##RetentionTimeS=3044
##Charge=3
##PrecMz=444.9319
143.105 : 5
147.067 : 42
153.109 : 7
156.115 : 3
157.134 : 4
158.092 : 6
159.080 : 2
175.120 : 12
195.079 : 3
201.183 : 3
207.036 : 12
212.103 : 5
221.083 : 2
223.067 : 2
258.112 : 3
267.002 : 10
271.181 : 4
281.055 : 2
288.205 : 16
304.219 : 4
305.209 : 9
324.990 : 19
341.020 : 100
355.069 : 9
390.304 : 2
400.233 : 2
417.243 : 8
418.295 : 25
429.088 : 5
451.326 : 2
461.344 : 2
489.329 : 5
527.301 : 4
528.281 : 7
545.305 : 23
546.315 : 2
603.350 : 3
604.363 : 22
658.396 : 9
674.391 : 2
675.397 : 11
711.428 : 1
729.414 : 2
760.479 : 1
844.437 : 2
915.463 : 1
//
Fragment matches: 175.120 -> y(1) +R, 288.205 -> y(2) +L, 417.243 -> y(3) +E, 545.305 -> y(4) +Q, 658.396 -> y(5) +L, 729.414 -> y(6) +A, 844.437 -> y(7) +D, 418.295 -> b(1) +(itraq8)-L, 489.329 -> b(2) +A, 604.363 -> b(3) +D, 675.397 -> b(4) +A, 158.092 -> y(1)-NH3, 271.181 -> y(2)-NH3, 527.301 -> y(4)-H2O, 528.281 -> y(4)-NH3, 711.428 -> y(6)-H2O, 390.304 -> a(1), 461.344 -> a(2)
Likeliest peptide: (itraq8)-LADALQELR
How sure: 99%
PTMs: an iTRAQ 8-plex tag on the N-terminus; Formula: C51[13C]7H101N16[15N]O18; Precursor mass error: +1.7 ppm; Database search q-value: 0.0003; Neutral mass: 1331.774 Da; Order not shown by the fragments: none

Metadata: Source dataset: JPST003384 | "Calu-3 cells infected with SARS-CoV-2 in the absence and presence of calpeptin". Species: Homo sapiens. Recorded for this sample: strain: Calu-3; material: cells. Proteolysis: trypsin. Spectrometer: TripleTOF 5600.